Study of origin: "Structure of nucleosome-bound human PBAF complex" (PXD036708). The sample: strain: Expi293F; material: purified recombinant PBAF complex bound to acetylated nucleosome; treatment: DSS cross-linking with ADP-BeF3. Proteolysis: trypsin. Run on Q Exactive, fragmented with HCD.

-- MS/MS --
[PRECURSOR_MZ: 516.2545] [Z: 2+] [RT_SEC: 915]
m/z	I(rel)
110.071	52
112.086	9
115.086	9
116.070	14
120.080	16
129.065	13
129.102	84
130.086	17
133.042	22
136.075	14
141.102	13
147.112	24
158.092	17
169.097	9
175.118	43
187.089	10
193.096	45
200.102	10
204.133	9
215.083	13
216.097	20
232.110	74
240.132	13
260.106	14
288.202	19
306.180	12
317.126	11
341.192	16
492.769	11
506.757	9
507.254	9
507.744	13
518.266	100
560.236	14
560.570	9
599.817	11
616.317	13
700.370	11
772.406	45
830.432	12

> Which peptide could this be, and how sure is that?
C[+57.0215]VGVFQHGK
Est. probability: 99%

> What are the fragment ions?
129.102 y1-H2O | 232.110 a2 | 110.071 immonium H | 772.406 y7 | 147.112 y1 | 133.042 a1 | 130.086 y1-NH3 | 120.080 immonium F | 341.192 y3 | 260.106 b2 | 507.744 prec-NH3^2+ | 616.317 y5 | 317.126 b3 | 204.133 y2 | 507.254 prec-H2O^2+